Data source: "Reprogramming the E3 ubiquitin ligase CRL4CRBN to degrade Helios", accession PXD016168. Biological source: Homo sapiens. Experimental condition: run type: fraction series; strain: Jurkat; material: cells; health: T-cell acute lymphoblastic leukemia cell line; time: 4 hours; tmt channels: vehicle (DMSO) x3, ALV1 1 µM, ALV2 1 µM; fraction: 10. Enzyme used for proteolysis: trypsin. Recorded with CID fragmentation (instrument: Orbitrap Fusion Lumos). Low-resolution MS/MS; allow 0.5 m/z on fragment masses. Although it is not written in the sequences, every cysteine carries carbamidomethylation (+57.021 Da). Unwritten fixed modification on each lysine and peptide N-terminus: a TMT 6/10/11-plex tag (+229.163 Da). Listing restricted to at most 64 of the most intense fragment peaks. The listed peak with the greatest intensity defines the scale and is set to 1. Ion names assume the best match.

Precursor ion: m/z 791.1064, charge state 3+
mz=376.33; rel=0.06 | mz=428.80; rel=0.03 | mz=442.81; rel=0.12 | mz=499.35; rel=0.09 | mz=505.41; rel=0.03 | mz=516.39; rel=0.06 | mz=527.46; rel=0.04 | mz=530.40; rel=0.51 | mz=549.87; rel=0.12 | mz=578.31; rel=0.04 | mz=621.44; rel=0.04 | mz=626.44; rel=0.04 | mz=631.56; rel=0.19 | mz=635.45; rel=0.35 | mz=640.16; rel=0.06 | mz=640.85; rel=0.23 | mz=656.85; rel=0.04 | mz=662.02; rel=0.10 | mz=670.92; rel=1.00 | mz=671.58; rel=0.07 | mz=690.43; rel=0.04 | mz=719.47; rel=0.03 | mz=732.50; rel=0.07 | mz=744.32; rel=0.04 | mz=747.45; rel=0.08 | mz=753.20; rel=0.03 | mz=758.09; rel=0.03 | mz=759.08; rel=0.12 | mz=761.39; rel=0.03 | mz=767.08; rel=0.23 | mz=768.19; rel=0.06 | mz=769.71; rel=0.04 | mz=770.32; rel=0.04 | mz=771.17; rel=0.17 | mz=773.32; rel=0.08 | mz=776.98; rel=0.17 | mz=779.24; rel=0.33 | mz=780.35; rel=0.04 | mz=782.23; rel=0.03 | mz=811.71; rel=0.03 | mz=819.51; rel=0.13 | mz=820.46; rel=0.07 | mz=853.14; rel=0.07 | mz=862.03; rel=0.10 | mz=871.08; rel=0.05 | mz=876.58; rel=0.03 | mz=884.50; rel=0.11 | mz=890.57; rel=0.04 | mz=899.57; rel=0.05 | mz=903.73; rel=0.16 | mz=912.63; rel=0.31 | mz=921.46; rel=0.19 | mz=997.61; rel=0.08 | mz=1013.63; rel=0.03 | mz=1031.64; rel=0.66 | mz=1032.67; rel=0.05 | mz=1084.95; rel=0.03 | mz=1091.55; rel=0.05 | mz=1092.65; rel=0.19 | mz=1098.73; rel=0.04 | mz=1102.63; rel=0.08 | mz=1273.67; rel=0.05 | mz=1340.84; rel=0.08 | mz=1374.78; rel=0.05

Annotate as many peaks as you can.
y1+ +K 376.33
y3+ +PG 530.40
y4+ +T 631.56
y5+ +T 732.50
y6+ +S 819.51
y8+ +PD 1031.64
y8++ 516.39
y9+ +A 1102.63
y11+ +GN 1273.67
y12+ +T 1374.78
b3+ +LIA 527.46
b4+ +Y 690.43
b5+ +G 747.45
b6+ +H 884.50
b6++ 442.81
b7+ +L 997.61
b8+ +T 1098.73
b8++ 549.87
b9++ +G 578.31
b10++ +N 635.45
b11+ +A 1340.84
b11++ 670.92
b13++ +PD 776.98
b15++ +ST 871.08
b16++ +T 921.46
y8-H2O+ 1013.63
b11-H2O++ 662.02
b15-H2O++ 862.03
b16-H2O++ 912.63
b7++ or a3+ 499.35
y8+ isotope 1032.67

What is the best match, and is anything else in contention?
LIAYGHLTGNAPDSTTPGK
Probability correct: 0.99

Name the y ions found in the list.
y1, y3, y4, y5, y6, y8, y9, y11 and y12.

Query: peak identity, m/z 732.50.
m/z 732.50 is identified as y5+, representing the last 5 residues (TTPGK), charge 1+.

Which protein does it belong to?
Brefeldin A-inhibited guanine nucleotide-exchange protein 1 (ARFGEF1, Q9Y6D6), residues 106 to 124.

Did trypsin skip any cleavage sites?
None present.